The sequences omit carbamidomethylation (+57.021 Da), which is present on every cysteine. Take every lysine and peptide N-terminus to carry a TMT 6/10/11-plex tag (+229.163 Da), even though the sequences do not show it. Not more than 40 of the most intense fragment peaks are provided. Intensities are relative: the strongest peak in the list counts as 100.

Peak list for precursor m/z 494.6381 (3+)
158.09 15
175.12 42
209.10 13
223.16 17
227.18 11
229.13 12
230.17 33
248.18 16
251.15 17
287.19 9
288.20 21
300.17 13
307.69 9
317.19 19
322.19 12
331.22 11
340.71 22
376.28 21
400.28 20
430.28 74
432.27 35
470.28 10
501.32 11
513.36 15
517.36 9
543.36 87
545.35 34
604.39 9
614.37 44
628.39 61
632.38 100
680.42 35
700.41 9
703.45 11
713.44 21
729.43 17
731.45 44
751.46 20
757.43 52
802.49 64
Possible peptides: {"TTISVAHLLAAR": "99%"}
Modified residues: only the fixed ones
Formula: C63[13C]4H117N18[15N]O18
Mass error: -0.3 ppm
Share of listed intensity explained: 76%
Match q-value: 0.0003
Protein: Protein FAM98A (FAM98A, Q8NCA5)
Protein positions: 261-272
Taxon: Homo sapiens
Observed mass: 1480.892 Da
Annotated peaks: 632.38 = b4, 543.36 = y5, 430.28 = y4, 802.49 = b6, 731.45 = b5, 614.37 = b4-18, 175.12 = y1, 432.27 = b2, 680.42 = y6, 545.35 = b3, 230.17 = tag ion, 340.71 = y6^2, 713.44 = b5-18, 751.46 = y7, 317.19 = y3, 251.15 = int. HL, 223.16 = int. HL-28, 158.09 = y1-17, 300.17 = y3-17, 209.10 = int. AH, 229.13 = y2-17, 322.19 = int. AHL, 703.45 = a5, 331.22 = b1, 227.18 = int. LL, 470.28 = b7^2, 517.36 = a3, 604.39 = a4

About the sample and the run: Source organism: Homo sapiens. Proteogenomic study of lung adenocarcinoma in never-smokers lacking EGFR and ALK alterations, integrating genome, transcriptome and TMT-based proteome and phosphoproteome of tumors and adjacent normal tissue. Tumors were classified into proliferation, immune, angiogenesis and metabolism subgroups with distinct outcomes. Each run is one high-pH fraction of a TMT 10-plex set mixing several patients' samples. Experimental condition: material: lung tissue; clinical group: never-smoker lung adenocarcinoma without EGFR or ALK alteration; extract: tryptic peptides, high-pH reversed-phase fraction, global proteome; fraction: 11. Digestion of the proteins employed trypsin. Spectra from Q Exactive, fragmentation method HCD.